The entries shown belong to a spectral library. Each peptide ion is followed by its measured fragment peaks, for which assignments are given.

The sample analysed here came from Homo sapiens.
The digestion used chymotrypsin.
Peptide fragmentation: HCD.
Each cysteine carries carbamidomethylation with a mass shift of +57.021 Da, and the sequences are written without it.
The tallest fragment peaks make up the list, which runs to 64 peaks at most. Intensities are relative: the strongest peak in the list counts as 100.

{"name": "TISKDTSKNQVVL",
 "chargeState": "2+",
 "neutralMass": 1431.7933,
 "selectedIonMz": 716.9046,
 "masses": [129.102, 132.102, 157.097, 178.314, 178.321, 183.113, 187.144, 203.139, 215.139, 216.134, 227.103, 228.134, 231.170, 243.109, 302.171, 310.177, 313.224, 341.219, 342.178, 355.198, 359.172, 359.229, 442.229, 475.226, 487.240, 530.293, 536.272, 544.292, 545.292, 546.306, 552.289, 584.305, 587.825, 593.314, 601.287, 601.823, 609.838, 619.345, 628.846, 635.834, 637.360, 643.316, 646.338, 651.356, 652.328, 686.322, 688.337, 698.320, 708.352, 811.425, 861.468, 872.407, 889.438, 898.456, 899.443, 901.471, 971.480, 988.505, 1003.544, 1087.572, 1096.560, 1124.551, 1202.637, 1218.667],
 "heights": [18, 3, 15, 9, 18, 5, 28, 100, 10, 8, 3, 58, 5, 3, 2, 5, 4, 14, 2, 5, 3, 37, 2, 8, 4, 3, 5, 2, 2, 2, 5, 2, 11, 3, 4, 8, 4, 12, 2, 3, 6, 3, 2, 4, 6, 8, 55, 2, 3, 5, 2, 2, 3, 10, 3, 3, 4, 12, 3, 8, 3, 9, 4, 4],
 "assignment": ["", "y1", "", "", "", "", "a2", "", "b2", "", "", "", "y2", "", "b3", "", "", "", "", "", "", "", "", "", "", "", "", "", "b5", "", "b10++", "", "", "b11-NH3++", "", "b11++", "y11++", "", "", "", "", "", "b6", "b12++", "", "", "", "", "", "", "b8", "", "", "", "", "", "", "", "y9", "", "", "", "b11", "y11"]}
Conf.: 99%